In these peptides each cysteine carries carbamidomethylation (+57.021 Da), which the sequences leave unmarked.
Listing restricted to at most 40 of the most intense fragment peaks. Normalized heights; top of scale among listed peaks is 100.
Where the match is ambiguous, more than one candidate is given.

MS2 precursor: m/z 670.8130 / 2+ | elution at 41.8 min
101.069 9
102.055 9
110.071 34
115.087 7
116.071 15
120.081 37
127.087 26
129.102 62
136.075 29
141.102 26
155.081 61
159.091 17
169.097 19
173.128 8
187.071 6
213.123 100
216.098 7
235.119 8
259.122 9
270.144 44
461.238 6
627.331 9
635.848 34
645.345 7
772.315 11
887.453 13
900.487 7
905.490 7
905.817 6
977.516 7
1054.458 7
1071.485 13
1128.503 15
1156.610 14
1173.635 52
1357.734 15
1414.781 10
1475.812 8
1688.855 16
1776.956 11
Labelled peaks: Imm-Q = 101.069; y1 = 116.071; Imm-W = 159.091; y2 = 213.123; y3 = 270.144; b7 = 772.315; b9-NH3 = 1054.458; b9 = 1071.485; b10 = 1128.503
Best match: NGKDQNDWIGPP - 90%
Monoisotopic mass: 1339.6157 Da
Error: -3.2 ppm
Bonds covered: 4 of 11
Residues the ladder does not order: N1-D7, W8-I9

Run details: The sample is from Mus musculus. The study asks whether loss of the imprinted gene neuronatin (Nnat) changes the processing of insulin and other bioactive peptides in the pancreas. Pancreas peptidomes from wild type littermates and Nnat-deficient mice carrying a paternal null allele were compared. Experimental condition: material: pancreas; extract: peptides, guanidine HCl extraction and solid phase extraction, reduced and alkylated. Protease treatment was omitted before the peptides were measured. The instrument in this experiment was Q Exactive.